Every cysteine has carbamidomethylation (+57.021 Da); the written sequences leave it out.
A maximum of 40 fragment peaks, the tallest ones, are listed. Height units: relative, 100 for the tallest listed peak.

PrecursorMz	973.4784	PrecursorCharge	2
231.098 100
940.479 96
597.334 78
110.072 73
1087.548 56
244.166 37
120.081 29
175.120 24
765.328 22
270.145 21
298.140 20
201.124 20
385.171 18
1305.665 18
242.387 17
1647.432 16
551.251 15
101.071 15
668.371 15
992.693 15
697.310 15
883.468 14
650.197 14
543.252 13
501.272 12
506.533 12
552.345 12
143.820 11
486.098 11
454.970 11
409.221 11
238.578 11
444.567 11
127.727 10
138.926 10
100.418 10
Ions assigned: 244.166 y2, 597.334 y7, 668.371 y8, 883.468 y11, 940.479 y12, 1087.548 y13, 298.140 b3-H2O, 385.171 b4-H2O, 201.124 int(TV), 270.145 int(TAP), 120.081 imm. F
Candidate: DTVSLDDLFGGGTAPAGGAPK
Reliability: 90%
Modifications: none; Elemental formula: C84H132N22O31; Matched intensity: 45%; Bonds covered: 6 of 20; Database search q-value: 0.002; Protein: AP-1 complex subunit gamma (Tb04.5E12.910, Q580A4); Position in protein: 615-635; Protein's organism: Trypanosoma brucei; Measured neutral mass: 1944.942 Da; Order not shown by the fragments: D1-L8, G11-T13, P15-A19, P20-K21

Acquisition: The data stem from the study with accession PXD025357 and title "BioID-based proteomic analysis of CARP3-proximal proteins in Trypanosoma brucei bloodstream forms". In terms of species, the sample is from Trypanosoma brucei. Sample details: material: cells; time: bloodstream form. Enzyme: trypsin. The measurements were made on Q Exactive. The peak lists were processed by MaxQuant, which moves fragments of known charge to their 1+ m/z.